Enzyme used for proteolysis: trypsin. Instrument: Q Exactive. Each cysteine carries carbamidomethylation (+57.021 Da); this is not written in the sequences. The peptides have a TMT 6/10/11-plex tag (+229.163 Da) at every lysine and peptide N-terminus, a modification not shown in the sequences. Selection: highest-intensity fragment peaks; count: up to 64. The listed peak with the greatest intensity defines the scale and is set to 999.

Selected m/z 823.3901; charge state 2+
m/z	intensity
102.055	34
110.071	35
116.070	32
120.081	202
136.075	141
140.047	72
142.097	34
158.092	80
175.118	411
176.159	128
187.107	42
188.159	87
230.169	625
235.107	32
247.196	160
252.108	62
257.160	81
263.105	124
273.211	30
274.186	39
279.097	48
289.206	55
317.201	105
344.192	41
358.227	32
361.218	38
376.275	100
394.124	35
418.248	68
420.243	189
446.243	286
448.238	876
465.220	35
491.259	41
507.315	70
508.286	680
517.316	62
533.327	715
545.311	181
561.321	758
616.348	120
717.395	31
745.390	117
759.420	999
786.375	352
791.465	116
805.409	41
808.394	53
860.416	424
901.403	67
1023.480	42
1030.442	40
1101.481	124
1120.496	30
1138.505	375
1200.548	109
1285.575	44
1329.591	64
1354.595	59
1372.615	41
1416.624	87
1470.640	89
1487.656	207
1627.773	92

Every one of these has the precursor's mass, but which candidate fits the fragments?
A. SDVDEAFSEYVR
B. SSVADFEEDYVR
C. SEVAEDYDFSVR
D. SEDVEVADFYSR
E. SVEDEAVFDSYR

SEVAEDYDFSVR, candidate C. Number of matched b and y ions: 5 for A, 5 for B, 20 for C, 5 for D and 7 for E.

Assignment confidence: good, 90%
Peak labels: {"y4": 508.286, "cleaved tag": 230.169, "b6": 860.416, "y1": 175.118, "b8": 1138.505, "y6": 786.375, "b2": 446.243, "immonium F": 120.081, "b3": 545.311, "immonium Y": 136.075, "y9": 1101.481, "b4": 616.348, "b5": 745.390, "y10": 1200.548, "b1": 317.201, "y2-NH3": 257.160, "y1-NH3": 158.092, "a2": 418.248, "y7": 901.403, "y11": 1329.591, "a3": 517.316, "b10-H2O": 1354.595, "a1": 289.206, "int. DY": 279.097, "b9": 1285.575, "b7": 1023.480, "int. SV": 187.107, "b10": 1372.615, "y4-NH3": 491.259, "y3-NH3": 344.192, "y8": 1030.442, "y2": 274.186, "y3": 361.218, "int. DYD": 394.124, "immonium E": 102.055, "int. FS": 235.107, "a5": 717.395, "b8-H2O": 1120.496}